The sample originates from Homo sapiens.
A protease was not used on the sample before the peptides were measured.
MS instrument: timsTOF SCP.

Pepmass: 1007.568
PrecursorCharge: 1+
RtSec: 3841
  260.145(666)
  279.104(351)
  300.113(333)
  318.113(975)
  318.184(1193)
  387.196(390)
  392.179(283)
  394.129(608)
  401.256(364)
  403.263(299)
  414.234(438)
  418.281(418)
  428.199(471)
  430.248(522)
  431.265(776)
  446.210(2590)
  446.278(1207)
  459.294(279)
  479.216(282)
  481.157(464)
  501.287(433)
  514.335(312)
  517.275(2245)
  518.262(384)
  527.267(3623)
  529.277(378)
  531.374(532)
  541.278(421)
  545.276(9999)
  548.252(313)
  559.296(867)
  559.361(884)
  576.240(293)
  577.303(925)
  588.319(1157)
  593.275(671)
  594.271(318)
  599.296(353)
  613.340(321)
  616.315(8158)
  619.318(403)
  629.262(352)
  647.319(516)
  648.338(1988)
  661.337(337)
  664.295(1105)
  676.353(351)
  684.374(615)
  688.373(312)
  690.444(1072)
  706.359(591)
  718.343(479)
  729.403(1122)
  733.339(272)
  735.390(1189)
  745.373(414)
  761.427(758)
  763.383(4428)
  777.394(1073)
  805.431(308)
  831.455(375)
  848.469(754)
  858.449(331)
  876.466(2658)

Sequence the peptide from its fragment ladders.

The uncharged mass of the precursor at m/z 1007.568 (1+) is 1006.561 Da.

The b ladder begins at 1.007 (a proton) and is read from the N-terminus:
b? 318.113: +317.106 = a mass that would fit M + W
b? 446.210: +128.097 = K
b? 545.276: +99.066 = V
b? 616.315: +71.039 = A
b? 763.383: +147.068 = F
b? 876.466: +113.083 = L/I
Taking water and the last b ion from MH+ leaves 113.09 = L/I

The steps fix [gap 317.106]KVAFLL, where a mass stands for residues that they leave open. L is written for L/I.

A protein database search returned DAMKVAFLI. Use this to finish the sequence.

317.106 = DAM (calculated 317.105)
The peptide's calculated mass is 1006.552 Da.

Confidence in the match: very high
Matched peaks: 545.276 -> b5, 616.315 -> b6, 763.383 -> b7, 527.267 -> b5-H2O, 876.466 -> b8, 446.210 -> b4, 517.275 -> a5, 446.278 -> int. KVAF, 318.184 -> int. VAF, 735.390 -> a7, 588.319 -> a6, 318.113 -> b3, 431.265 -> int. VAFL, 848.469 -> a8, 260.145 -> int. MK, 430.248 -> int. AMKV, 428.199 -> b4-H2O, 745.373 -> b7-H2O, 858.449 -> b8-H2O